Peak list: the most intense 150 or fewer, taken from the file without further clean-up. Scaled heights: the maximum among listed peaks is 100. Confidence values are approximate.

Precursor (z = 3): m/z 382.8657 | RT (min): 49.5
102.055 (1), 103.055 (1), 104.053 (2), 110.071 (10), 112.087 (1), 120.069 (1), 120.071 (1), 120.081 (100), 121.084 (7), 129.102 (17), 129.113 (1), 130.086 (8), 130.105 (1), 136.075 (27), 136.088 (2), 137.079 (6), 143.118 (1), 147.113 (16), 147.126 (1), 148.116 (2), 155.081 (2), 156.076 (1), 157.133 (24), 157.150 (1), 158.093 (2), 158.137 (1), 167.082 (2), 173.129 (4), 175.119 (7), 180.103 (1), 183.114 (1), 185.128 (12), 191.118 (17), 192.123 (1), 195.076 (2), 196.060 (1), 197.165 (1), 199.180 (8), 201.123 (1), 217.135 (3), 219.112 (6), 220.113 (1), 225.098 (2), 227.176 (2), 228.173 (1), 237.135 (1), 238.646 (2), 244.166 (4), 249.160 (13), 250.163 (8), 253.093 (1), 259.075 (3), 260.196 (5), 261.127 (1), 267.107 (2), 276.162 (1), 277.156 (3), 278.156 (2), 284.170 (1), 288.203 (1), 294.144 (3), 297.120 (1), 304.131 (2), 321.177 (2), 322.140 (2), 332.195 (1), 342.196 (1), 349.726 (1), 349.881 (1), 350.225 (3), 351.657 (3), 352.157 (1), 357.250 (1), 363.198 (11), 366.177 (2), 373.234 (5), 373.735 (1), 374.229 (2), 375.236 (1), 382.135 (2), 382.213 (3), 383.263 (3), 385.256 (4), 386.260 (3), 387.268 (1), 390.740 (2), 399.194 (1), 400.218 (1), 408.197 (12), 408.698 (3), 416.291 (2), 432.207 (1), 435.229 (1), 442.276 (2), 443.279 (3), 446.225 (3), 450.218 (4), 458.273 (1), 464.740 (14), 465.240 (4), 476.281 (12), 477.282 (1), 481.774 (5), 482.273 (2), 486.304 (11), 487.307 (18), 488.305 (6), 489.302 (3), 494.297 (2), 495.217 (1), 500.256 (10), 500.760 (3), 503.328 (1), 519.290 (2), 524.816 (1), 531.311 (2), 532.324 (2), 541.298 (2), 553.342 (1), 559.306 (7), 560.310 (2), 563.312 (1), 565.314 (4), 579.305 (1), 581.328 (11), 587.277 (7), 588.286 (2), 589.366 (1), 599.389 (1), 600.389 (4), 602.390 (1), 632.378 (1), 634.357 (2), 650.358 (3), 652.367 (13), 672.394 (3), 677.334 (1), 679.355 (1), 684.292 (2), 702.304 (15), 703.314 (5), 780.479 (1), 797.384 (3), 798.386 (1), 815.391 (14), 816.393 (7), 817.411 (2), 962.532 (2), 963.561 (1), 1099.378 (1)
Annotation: 147.11 (y1+ +K); 321.18 (y3+ +SS); 450.22 (y4+ +E); 587.28 (y5+ +H); 294.14 (y5++); 702.30 (y6+ +D); 351.66 (y6++); 815.39 (y7+ +L); 408.20 (y7++); 464.74 (y8++ +L); 500.26 (y9++ +A); 219.11 (b2+ +FA); 332.20 (b3+ +L); 129.10 (y1-H2O+); 130.09 (y1-NH3+); 432.21 (y4-H2O+); 684.29 (y6-H2O+); 797.38 (y7-H2O+); 399.19 (y7-H2O++); 679.36 (b6-H2O+); 191.12 (a2+); 157.13 (internal AL-CO); 185.13 (internal AL); 199.18 (internal LL-CO); 225.10 (internal DH-CO); 227.18 (internal LL); 253.09 (internal DH); 267.11 (internal HE); 366.18 (internal LDH); 382.14 (internal DHE); 495.22 (internal LDHE); 102.06 (imm E); 110.07 (imm H); 120.08 (imm F); 121.08 (imm F iso1); 130.11 (y1-H2O+ iso1); 148.12 (y1+ iso1); 158.14 (internal AL-CO iso1); 192.12 (a2+ iso1); 220.11 (b2+ iso1); 352.16 (y6++ iso1); 408.70 (y7++ iso1); 465.24 (y8++ iso1); 500.76 (y9++ iso1); 798.39 (y7-H2O+ iso1); 816.39 (y7+ iso1)
Sequences that fit:
1) FALLDHESSK (confidence 0.99)
Modified residues: none; Molecular formula: C51H79N13O17; Precursor mass error: +3.1 ppm; Matched intensity: 52%; Cleavages seen: 8 of 9; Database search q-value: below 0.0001; Measured neutral mass: 1145.575 Da; Stretches of unproven order: none
Probable co-eluting peptide: KTTDLLLSTR (3+), giving 175.12 (y1+); 363.20 (y3+); 446.23 (b4+); 476.28 (y4+); 559.31 (b5+); 589.37 (y5+); 672.39 (b6+)

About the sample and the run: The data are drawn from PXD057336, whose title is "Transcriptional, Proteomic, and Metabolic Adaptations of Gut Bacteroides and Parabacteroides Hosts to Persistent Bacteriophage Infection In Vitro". Enzymatic digestion was performed using trypsin. Spectra were recorded on Orbitrap Exploris 480 using HCD fragmentation.